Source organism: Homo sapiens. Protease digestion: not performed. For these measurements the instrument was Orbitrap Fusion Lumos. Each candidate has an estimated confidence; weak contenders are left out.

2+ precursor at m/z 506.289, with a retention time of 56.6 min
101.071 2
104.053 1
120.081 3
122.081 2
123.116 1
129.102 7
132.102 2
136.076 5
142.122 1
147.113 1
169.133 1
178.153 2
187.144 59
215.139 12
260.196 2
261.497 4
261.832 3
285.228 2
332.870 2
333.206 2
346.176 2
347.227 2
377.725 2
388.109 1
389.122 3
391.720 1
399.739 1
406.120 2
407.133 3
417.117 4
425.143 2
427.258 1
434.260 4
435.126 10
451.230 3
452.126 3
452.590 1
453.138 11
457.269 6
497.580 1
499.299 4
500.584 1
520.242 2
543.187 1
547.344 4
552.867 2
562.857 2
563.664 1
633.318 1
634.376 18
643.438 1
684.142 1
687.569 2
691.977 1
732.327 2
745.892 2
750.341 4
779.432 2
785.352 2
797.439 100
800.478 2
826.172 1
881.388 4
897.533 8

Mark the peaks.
{"797.439": "y7", "187.144": "a2", "634.376": "y6", "215.139": "b2", "129.102": "y1-18", "136.076": "Imm-Y", "434.260": "y4", "547.344": "y5", "779.432": "y7-18", "347.227": "y3", "260.196": "y2", "147.113": "y1"}

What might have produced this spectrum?
TIYSISSLK
ID confidence: 0.99

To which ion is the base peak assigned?
The annotation at m/z 797.439 is y7, which stands for the last 7 residues (YSISSLK), charge 1+.